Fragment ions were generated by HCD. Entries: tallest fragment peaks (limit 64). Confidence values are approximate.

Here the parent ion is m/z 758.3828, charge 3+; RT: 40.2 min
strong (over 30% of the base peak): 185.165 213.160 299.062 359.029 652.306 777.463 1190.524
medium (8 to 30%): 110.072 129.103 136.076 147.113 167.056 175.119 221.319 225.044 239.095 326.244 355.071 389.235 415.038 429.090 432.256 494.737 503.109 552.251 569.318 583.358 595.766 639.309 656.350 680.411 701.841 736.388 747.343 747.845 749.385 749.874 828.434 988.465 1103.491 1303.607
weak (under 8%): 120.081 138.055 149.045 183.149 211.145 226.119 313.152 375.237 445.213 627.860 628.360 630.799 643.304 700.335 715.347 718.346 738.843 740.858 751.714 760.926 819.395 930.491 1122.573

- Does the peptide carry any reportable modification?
  Yes. To report: carbamidomethylation on C14.

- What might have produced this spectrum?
  1. TSASGPTRLVLSDC[+57.0215]ATSHGSLR (0.99)

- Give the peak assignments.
  175.12 is y1 +R, 375.24 is y3 +SL, 432.26 is y4 +G, 569.32 is y5 +H, 656.35 is y6 +S, 828.43 is y8 +AT, 988.47 is y9 +C[+57.0215], 494.74 is y9 2+, 1103.49 is y10 +D, 552.25 is y10 2+, 1190.52 is y11 +S, 595.77 is y11 2+, 1303.61 is y12 +L, 652.31 is y12 2+, 701.84 is y13 2+ +V, 643.30 is y12-H2O 2+, 749.39 is y14-H2O 2+, 749.87 is b15-H2O 2+, 313.15 is int. ASGP, 326.24 is int. LVL, 110.07 is imm(H)

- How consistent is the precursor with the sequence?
  Calculated m/z: 758.3816; error: +1.6 ppm.

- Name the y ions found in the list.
  y1, y3, y4, y5, y6, y8, y9, y10, y11, y12 and y13.

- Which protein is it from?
  BPI fold-containing family B member 1 (BPIFB1, Q8TDL5), residues 145 to 166.